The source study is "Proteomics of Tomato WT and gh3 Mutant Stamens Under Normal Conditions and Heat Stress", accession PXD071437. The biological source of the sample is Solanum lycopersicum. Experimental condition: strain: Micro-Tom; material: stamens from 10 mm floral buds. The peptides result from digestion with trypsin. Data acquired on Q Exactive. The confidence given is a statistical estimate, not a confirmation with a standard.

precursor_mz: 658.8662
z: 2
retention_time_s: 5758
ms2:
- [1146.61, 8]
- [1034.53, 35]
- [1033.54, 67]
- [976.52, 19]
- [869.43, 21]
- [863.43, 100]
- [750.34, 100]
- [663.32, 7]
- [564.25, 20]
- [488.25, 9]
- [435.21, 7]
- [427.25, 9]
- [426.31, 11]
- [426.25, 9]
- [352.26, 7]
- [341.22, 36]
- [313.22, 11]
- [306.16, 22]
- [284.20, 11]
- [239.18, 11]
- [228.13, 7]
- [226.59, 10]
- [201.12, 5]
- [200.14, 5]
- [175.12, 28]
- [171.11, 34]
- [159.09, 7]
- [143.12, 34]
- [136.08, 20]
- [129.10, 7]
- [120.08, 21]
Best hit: GLLGLLSVEEMR - 0.99
Molecular formula: C57H101N15O18S
Calculated mass: 1315.7170 Da
Intensity explained: 73%
Bonds covered: 10 of 11
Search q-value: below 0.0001
Observed mass: 1315.718 Da
Order taken from the database: G1-L2
Peaks accounted for:
- a2, 143.12
- b2, 171.11
- y1, 175.12
- int. LS, 201.12
- b3, 284.20
- y2, 306.16
- a4, 313.22
- b4, 341.22
- y3, 435.21
- y4, 564.25
- y5, 663.32
- y6, 750.34
- y7, 863.43
- y8, 976.52
- y9, 1033.54
- y10, 1146.61